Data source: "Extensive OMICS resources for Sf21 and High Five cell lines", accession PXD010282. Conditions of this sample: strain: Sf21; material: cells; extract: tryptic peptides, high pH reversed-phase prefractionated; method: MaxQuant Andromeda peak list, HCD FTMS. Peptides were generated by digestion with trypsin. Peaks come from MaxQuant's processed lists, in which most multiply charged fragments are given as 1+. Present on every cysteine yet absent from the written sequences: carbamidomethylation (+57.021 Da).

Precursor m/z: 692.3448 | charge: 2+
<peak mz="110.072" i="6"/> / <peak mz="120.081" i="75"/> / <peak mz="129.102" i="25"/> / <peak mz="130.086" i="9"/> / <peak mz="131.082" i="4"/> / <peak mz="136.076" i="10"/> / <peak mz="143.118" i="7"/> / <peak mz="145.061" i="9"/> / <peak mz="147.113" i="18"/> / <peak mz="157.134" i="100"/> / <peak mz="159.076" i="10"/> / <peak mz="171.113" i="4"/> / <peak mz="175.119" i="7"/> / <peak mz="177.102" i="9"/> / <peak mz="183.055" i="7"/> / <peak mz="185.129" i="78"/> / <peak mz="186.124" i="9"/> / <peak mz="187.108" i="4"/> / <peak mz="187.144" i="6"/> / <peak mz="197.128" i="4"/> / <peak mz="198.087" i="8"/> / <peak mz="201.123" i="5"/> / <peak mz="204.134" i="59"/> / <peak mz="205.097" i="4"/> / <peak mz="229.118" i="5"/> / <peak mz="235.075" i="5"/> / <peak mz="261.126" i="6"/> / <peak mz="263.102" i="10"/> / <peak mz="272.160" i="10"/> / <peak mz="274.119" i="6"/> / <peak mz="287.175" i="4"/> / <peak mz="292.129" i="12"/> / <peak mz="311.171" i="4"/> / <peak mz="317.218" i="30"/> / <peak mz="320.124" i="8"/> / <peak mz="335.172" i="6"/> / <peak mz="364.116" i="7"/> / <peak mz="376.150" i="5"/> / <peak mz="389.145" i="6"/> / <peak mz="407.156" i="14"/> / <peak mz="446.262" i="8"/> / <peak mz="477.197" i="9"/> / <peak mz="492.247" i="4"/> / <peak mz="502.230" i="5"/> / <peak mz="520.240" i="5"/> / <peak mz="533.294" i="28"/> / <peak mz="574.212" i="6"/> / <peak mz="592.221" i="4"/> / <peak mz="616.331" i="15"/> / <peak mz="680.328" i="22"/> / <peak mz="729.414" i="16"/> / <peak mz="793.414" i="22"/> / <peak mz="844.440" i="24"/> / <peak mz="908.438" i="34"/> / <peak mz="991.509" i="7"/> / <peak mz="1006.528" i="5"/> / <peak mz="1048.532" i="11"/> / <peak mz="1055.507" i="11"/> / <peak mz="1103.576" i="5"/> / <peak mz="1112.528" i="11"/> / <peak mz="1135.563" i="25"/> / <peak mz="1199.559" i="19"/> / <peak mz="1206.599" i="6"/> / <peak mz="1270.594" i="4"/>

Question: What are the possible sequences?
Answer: LASGFDLM(ox)SEIGK - high, 99%

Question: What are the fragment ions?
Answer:
120.08 → imm. F
129.10 → y1-H2O
130.09 → y1-NH3
131.08 → internal AS-CO
143.12 → internal IG-CO
145.06 → internal SG
147.11 → y1
157.13 → a2
159.08 → internal AS
171.11 → internal IG
177.10 → internal GF-CO
185.13 → b2
186.12 → y2-H2O
187.11 → y2-NH3
201.12 → internal DL-CO
204.13 → y2
205.10 → internal GF
229.12 → internal DL
235.08 → internal M(ox)S
261.13 → internal LM(ox)
263.10 → internal FD
272.16 → b3
274.12 → internal SGF-H2O
292.13 → internal SGF
311.17 → b4-H2O
317.22 → y3
320.12 → internal GFD
364.12 → internal M(ox)SE
407.16 → internal SGFD
446.26 → y4
477.20 → internal LM(ox)SE
533.29 → y5
616.33 → y6-CH4SO
680.33 → y6
729.41 → y7-CH4SO
793.41 → y7
844.44 → y8-CH4SO
908.44 → y8
991.51 → y9-CH4SO
1048.53 → y10-CH4SO
1055.51 → y9
1112.53 → y10
1135.56 → y11-CH4SO
1199.56 → y11
1206.60 → y12-CH4SO
1270.59 → y12

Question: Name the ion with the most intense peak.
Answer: The signal at m/z 157.134 is annotated a2: the first 2 residues (LA), charge 1+, minus CO.